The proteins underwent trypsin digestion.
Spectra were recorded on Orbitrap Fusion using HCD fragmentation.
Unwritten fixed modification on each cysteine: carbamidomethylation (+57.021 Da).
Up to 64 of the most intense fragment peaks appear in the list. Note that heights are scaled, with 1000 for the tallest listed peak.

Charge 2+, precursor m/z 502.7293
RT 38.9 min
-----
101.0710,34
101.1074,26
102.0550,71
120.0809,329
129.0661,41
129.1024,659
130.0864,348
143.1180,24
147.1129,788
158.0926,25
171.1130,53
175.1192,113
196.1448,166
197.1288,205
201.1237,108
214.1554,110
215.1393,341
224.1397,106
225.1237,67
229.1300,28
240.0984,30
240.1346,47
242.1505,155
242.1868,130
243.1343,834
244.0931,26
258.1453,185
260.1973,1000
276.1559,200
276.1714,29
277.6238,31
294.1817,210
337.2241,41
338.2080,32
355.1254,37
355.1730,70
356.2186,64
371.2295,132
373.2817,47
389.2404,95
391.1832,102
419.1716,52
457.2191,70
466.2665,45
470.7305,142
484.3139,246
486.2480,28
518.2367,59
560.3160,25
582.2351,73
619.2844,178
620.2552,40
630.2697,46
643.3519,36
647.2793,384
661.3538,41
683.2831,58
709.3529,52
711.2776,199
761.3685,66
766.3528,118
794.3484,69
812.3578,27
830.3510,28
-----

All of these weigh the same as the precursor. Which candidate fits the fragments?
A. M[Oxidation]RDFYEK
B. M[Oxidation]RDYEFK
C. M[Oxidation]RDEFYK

Answer: B, M[Oxidation]RDYEFK.

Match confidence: firm
Assigned peaks: y1 = 147.1129 | y2 = 294.1817 | b3 = 419.1716 | b4 = 582.2351 | b5 = 711.2776 | y1-H2O = 129.1024 | y1-NH3 = 130.0864 | y2-H2O = 276.1714 | b3-CH4SO = 355.1730 | b4-CH4SO = 518.2367 | b5-CH4SO = 647.2793 | b6-CH4SO = 794.3484 | a5 = 683.2831 | precursor-CH4SO++ = 470.7305 | imm K = 101.1074 | imm E = 102.0550 | imm F = 120.0809